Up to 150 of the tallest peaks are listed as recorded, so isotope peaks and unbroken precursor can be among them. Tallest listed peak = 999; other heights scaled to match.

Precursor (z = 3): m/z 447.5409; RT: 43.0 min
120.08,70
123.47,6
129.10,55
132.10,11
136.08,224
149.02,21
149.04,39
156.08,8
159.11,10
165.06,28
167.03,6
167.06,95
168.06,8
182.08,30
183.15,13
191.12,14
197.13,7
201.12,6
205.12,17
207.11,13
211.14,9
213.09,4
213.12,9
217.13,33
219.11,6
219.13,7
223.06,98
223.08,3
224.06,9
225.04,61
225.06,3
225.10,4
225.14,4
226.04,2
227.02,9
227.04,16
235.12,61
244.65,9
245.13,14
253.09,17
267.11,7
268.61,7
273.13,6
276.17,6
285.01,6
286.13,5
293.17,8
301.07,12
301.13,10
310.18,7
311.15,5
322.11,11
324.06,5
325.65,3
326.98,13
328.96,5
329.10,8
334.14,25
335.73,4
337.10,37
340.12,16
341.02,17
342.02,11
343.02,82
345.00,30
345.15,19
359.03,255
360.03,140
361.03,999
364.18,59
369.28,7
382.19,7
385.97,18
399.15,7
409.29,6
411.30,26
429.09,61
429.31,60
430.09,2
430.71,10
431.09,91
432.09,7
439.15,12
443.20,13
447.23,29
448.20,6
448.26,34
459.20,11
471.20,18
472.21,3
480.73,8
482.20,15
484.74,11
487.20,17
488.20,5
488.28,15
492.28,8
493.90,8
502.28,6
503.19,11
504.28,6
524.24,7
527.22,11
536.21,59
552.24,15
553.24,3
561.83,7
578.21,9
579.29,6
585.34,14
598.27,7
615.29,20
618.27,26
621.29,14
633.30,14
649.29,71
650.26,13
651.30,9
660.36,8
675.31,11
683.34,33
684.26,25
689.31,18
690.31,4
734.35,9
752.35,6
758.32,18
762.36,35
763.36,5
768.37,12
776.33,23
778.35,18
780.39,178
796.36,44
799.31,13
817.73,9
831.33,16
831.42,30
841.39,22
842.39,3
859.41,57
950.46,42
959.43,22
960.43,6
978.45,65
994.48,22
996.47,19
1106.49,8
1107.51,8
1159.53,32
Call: HPFKFSDHYY 99%
Modifications: none | Theoretical neutral mass: 1339.5986 Da | Precursor error: +1.7 ppm | Explained intensity: 16% | Cleavages seen: 7 of 9 | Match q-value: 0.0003 | Taxon: Homo sapiens | Precursor neutral mass: 1339.601 Da
Fragment annotation:
y1	182.08
y2	345.15
y3	482.20
y5	684.26
y6	831.33
y7	959.43
y8	1106.49
b2	235.12
b3	382.19
b7	859.41
b8	996.47
b9	1159.53
b3-H2O	364.18
b7-H2O	841.39
b8-H2O	978.45
a7	831.42
imm Y	136.08
b7-H2O iso1	842.39
y7 iso1	960.43

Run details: The biological source of the sample is Homo sapiens. The study identifies influenza B virus peptides presented by HLA-B*07:02, -B*08:01 and -B*35:01, using C1R B-lymphoblastoid cells transfected with each allele, infected with influenza B or left uninfected, and profiling HLA class I immunopeptidomes. This deposit holds the uninfected C1R.B*07:02 and C1R.B*35:01 samples, each split into 9 peptide fraction pools. Sample conditions: strain: C1R.B*35:01; material: B-lymphoblastoid cells; genotype: transfected with HLA-B*35:01; treatment: uninfected; extract: HLA class I peptides immunopurified with W6/32 antibody; fraction: pool 8. Protease treatment was omitted before the peptides were measured. Run on Q Exactive.